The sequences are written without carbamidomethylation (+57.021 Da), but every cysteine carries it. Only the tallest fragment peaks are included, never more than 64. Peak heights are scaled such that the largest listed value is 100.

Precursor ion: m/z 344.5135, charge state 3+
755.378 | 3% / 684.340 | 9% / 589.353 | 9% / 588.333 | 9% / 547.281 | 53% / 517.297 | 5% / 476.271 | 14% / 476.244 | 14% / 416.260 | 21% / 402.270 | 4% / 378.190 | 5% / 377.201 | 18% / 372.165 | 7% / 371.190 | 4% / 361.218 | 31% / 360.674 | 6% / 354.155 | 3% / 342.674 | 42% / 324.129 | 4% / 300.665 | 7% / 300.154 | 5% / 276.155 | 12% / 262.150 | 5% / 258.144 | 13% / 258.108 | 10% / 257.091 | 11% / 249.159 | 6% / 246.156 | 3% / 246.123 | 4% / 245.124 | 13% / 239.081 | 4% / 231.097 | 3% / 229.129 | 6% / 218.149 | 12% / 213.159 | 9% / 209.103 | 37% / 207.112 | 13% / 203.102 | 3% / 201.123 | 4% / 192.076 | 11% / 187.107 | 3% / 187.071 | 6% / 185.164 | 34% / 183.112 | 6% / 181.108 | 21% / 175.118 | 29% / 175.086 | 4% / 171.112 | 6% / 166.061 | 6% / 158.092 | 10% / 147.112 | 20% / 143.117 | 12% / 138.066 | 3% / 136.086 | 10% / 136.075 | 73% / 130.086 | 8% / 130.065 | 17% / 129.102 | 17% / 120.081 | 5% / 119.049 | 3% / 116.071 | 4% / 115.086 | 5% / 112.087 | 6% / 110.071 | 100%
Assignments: {"imm. H": 110.071, "imm. R-NH3": 112.087, "imm. Y": 136.075, "y1-NH3": 158.092, "y1": 175.118, "int. AH-CO": 181.108, "int. AD": 187.071, "int. VS": 187.107, "int. AH": 209.103, "y2-NH3": 245.124, "a2": 249.159, "y2": 262.150, "int. HAD": 324.129, "y6^2": 342.674, "y3": 361.218, "int. YAH": 372.165, "y7^2": 378.190, "y4": 476.244, "y5": 547.281, "y6": 684.340, "y7": 755.378}
Plausible peptides:
1) LYAHADVSR (0.99)
Modified residues: none | Chemical formula: C45H70N14O14 | Calculated monoisotopic mass: 1030.5196 Da | Precursor error: -0.9 ppm | Intensity explained: 56% | Source protein: C-reactive protein (Crp, P48199) | Residues: 56-64 | Organism: Rattus norvegicus | Neutral mass: 1030.519 Da | Specificity: one end was not made by the enzyme | Order not shown by the fragments: L1-Y2

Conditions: Organism(s): Rattus norvegicus. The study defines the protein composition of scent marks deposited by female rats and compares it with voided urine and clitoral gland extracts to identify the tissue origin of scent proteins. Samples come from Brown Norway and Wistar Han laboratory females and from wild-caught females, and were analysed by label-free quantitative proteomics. The sample: method: nanoLC-MS/MS, data-dependent acquisition, label-free. Digestion protease: trypsin.